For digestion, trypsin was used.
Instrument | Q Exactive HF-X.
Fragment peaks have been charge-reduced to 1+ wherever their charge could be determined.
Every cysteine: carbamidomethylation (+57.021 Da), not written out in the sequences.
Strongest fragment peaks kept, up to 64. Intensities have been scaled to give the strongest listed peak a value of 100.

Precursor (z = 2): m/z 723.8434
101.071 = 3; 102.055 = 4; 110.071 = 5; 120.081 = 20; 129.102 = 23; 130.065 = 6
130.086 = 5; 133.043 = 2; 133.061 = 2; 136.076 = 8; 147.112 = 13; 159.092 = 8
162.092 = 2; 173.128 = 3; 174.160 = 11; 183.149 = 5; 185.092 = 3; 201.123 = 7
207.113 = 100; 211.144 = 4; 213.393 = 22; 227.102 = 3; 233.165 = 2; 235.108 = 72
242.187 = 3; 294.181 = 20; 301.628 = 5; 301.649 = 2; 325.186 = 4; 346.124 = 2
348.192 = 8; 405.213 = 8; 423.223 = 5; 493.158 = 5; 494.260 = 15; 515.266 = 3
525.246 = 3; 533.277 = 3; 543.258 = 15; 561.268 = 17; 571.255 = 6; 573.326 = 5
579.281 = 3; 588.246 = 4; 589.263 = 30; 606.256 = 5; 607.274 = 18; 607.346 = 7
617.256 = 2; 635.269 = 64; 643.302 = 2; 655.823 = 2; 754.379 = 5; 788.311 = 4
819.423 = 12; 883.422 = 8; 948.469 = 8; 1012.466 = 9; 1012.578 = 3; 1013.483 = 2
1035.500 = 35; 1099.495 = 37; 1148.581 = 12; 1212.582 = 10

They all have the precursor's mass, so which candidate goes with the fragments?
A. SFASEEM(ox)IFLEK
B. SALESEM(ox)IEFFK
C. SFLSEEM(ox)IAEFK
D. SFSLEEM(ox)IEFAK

The peptide is SFLSEEM(ox)IAEFK (C). Counting the matched b and y ions gives 3 for A, 2 for B, 12 for C and 8 for D.

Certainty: 0.99
Assigned peaks: y1 +K (147.112) | y2 +F (294.181) | y3 +E (423.223) | y4 +A (494.260) | y5 +I (607.346) | y6 +M(ox) (754.379) | y7 +E (883.422) | y8 +E (1012.466) | y9 +S (1099.495) | y10 +L (1212.582) | b2 +SF (235.108) | b3 +L (348.192) | y1-H2O (129.102) | y1-NH3 (130.086) | y3-H2O (405.213) | y7-CH4SO (819.423) | y8-CH4SO (948.469) | y9-CH4SO (1035.500) | y10-CH4SO (1148.581) | a2 (207.113) | int. LS-CO (173.128) | int. LS (201.123) | int. SEE (346.124) | int. SEEM(ox) (493.158) | imm(E) (102.055) | imm(F) (120.081)